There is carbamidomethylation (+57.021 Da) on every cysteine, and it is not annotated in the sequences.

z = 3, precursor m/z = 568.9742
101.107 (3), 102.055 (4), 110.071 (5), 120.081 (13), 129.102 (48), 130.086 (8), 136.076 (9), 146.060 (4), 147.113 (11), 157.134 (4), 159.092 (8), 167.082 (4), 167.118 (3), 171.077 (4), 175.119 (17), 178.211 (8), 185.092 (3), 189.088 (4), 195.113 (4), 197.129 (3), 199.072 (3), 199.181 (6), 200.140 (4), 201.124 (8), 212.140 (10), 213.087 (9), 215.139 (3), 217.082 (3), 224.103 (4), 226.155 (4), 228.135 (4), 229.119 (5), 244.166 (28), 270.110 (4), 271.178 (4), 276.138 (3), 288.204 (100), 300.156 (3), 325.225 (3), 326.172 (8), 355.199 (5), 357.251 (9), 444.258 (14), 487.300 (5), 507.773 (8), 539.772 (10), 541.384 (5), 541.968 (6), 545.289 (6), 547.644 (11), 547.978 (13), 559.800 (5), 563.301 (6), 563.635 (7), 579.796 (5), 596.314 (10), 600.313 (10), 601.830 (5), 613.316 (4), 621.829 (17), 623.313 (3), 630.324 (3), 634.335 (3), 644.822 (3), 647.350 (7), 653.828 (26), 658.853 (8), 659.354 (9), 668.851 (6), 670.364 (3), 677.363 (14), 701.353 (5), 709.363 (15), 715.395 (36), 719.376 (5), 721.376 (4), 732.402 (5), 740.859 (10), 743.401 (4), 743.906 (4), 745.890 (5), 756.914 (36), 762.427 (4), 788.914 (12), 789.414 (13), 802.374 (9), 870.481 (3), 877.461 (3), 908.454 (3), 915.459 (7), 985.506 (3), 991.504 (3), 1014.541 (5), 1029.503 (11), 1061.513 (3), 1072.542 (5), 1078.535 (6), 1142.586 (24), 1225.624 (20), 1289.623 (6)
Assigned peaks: a1 = 101.107, y1 = 175.119, b3(2+) = 195.113, b2-CH4SO = 212.140, y2-NH3 = 271.178, b2 = 276.138, y2 = 288.204, b3-CH4SO = 325.225, y7(2+) = 444.258, y9(2+) = 545.289, parent-CH4SO(3+) = 547.644, parent-CH4SO(3+) M+1 = 547.978, parent-NH3(3+) = 563.301, parent-NH3(3+) M+1 = 563.635, y10(2+) = 601.830, y11(2+) = 658.853, y11(2+) M+1 = 659.354, y5-NH3 = 670.364, b12(2+) = 709.363, y12(2+) = 715.395, y13-CH4SO(2+) = 756.914, y13(2+) = 788.914, y13(2+) M+1 = 789.414, y7-NH3 = 870.481, y8-NH3 = 985.506, y9-NH3 = 1072.542
Leading candidate: KM[Oxidation]LNISDSLRQDIR 99%
Mods: oxidation on M2; Molecular formula: C70H125N23O24S; Calculated monoisotopic mass: 1703.8989 Da; Precursor error: +1.1 ppm; Share of listed intensity explained: 39%; Bond coverage: 8 of 13; Neutral mass: 1703.901 Da

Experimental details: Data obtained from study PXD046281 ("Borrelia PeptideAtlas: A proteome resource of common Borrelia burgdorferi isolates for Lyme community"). This sample is of Borreliella burgdorferi origin. Experimental condition: run type: fraction series; strain: B31-5A4; extract: total proteome, high pH reversed-phase fractionation; fraction: fraction 10.